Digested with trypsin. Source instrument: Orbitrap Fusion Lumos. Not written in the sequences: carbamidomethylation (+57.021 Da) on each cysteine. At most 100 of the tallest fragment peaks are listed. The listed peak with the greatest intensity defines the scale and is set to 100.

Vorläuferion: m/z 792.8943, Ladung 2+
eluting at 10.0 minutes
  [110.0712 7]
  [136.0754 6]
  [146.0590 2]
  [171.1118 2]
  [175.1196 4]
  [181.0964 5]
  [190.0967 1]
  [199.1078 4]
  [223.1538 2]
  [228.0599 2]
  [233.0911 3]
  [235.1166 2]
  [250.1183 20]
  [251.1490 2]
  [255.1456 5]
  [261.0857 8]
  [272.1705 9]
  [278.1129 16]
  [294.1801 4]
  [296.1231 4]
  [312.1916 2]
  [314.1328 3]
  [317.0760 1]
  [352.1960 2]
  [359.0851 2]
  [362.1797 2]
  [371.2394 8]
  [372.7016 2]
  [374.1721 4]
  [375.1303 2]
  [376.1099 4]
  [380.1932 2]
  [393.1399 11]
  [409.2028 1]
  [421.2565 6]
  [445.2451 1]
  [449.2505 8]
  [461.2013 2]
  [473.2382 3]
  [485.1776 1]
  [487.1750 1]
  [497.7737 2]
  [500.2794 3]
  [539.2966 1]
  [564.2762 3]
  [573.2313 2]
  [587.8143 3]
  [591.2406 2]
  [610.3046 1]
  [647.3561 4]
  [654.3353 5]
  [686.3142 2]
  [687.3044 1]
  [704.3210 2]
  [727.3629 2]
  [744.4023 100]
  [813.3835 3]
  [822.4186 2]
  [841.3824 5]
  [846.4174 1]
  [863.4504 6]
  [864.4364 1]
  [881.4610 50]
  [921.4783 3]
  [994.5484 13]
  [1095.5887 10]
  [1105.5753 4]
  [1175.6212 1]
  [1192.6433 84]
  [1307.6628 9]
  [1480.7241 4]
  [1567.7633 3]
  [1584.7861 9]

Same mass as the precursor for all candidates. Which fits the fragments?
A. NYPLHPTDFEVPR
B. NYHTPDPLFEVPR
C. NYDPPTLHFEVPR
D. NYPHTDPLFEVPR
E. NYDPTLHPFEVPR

The answer is E. Totals of matched b and y ions: 8 for A, 8 for B, 12 for C, 8 for D and 19 for E.

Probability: 99%
Explained peaks: y6 at 744.40, y10 at 1192.64, y7 at 881.46, a2 at 250.12, b2 at 278.11, y8 at 994.55, b3 at 393.14, y9 at 1095.59, parent at 1584.79, y11 at 1307.66, y2 at 272.17, y3 at 371.24, internal PTLH at 449.25, b2-NH3 at 261.09, immonium H at 110.07, y7-H2O at 863.45, immonium Y at 136.08, y11^2 at 654.34, b7 at 841.38, internal PT-H2O at 181.10, y2-NH3 at 255.15, internal PFE at 374.17, y5 at 647.36, internal PT at 199.11, b3-NH3 at 376.11, internal PTL-H2O at 294.18, internal DPT-H2O at 296.12, y1 at 175.12, internal DPT at 314.13, y10-H2O^2 at 587.81, a7 at 813.38, internal PFEV at 473.24, y4 at 500.28, b6 at 704.32, b5-H2O at 573.23, b6-H2O at 686.31, internal LH at 251.15, y6^2 at 372.70, y6-NH3 at 727.36, b5 at 591.24, b8-NH3^2 at 461.20, internal HP at 235.12, internal LH-CO at 223.15, internal PT-CO at 171.11, internal PTL at 312.19, internal TLH at 352.20, b3-H2O at 375.13, y8^2 at 497.77, y10-NH3 at 1175.62, y7-NH3 at 864.44, b6-NH3 at 687.30, y9-H2O^2 at 539.30